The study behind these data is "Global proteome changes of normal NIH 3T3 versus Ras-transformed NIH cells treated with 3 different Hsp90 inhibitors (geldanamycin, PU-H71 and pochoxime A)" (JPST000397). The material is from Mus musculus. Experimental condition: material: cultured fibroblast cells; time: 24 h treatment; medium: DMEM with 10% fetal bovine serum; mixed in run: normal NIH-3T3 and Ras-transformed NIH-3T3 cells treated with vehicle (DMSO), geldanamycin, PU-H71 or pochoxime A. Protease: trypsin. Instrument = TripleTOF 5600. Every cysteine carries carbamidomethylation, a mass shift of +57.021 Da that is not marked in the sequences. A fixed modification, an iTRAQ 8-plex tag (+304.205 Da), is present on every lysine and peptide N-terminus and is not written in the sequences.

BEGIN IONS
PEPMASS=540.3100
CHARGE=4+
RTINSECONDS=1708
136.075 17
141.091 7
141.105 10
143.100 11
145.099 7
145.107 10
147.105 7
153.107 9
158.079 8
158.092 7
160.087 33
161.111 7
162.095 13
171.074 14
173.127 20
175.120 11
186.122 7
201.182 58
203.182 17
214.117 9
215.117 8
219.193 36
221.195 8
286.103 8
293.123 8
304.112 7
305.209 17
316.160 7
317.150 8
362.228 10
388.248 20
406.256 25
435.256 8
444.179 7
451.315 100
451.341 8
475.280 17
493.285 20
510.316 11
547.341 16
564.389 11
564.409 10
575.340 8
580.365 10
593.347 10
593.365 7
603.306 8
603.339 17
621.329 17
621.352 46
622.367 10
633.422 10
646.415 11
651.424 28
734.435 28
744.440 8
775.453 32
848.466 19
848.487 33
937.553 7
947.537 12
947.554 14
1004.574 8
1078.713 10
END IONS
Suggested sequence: TSQLNVGTSTDVSLK (99%)
PTMs: only the fixed ones
Calculated monoisotopic mass: 2157.2102 Da
Precursor mass error: +0.3 ppm
Matched intensity: 38%
Bonds covered: 10 of 14
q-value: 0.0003
From protein: Filamin-C (Flnc, Q8VHX6)
Residues: 1955-1969
Measured neutral mass: 2157.211 Da
Order not shown by the fragments: T8-V12
Annotated peaks: y1 = 451.315, y2 = 564.409, y3 = 651.424, b1 = 406.256, b2 = 493.285, b3 = 621.352, b4 = 734.435, b5 = 848.487, b6 = 947.554, b7 = 1004.574, y3-H2O = 633.422, b2-H2O = 475.280, b3-H2O = 603.339, a3 = 593.365, int(STD-H2O) = 286.103, int(STD) = 304.112